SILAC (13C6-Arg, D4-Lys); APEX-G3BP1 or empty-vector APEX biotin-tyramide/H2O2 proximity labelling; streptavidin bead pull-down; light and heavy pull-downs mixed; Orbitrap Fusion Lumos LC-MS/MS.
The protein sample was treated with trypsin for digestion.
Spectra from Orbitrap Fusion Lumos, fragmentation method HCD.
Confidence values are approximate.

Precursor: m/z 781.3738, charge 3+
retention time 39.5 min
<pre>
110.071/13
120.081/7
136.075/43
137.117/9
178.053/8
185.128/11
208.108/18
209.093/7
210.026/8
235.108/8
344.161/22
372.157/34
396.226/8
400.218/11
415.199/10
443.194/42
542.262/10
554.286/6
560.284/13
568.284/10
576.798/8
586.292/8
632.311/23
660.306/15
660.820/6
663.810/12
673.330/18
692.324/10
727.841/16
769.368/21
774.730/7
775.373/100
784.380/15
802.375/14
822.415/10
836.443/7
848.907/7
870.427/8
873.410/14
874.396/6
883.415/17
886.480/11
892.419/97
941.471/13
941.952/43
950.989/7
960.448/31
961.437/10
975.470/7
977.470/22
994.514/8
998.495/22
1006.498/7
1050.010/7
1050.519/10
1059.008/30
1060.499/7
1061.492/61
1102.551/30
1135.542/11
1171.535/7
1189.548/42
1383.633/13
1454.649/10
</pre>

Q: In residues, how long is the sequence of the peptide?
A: It contains 22 residues.

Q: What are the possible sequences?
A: {"QPYAVSELAGHQTSAESWGTGR[Label:13C(6)15N(4)]": "very strong"}

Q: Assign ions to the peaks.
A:
110.071 imm(H)
136.075 imm(Y)
185.128 y(1)
208.108 b(2)-H2O
209.093 b(2)-NH3
235.108 internal YA
372.157 b(3)-NH3
400.218 y(4)
443.194 b(4)-NH3
542.262 b(5)-NH3
568.284 y(5)-H2O
586.292 y(5)
632.311 b(12)-H2O++
663.810 y(12)++
673.330 y(6)
692.324 y(13)++
727.841 y(14)++
775.373 b(7)
784.380 y(15)++
802.375 y(7)
848.907 y(16)++
870.427 b(8)-H2O
873.410 y(8)
883.415 y(17)-H2O++
892.419 y(17)++
941.471 b(9)-H2O
941.952 y(18)++
960.448 y(9)
977.470 y(19)++
998.495 b(10)-H2O
1050.010 y(20)-H2O++
1050.519 y(20)-H2O++ M+1
1059.008 y(20)++
1061.492 y(10)
1135.542 b(11)-H2O
1171.535 y(11)-H2O
1189.548 y(11)
1383.633 y(13)

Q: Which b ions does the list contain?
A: b7.

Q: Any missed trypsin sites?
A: There are none.

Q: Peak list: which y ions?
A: y1, y4, y5, y6, y7, y8, y9, y10, y11, y12, y13, y14, y15, y16, y17, y18, y19 and y20.

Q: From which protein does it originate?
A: Large ribosomal subunit protein uL4 (RPL4, P36578), residues 50 to 71.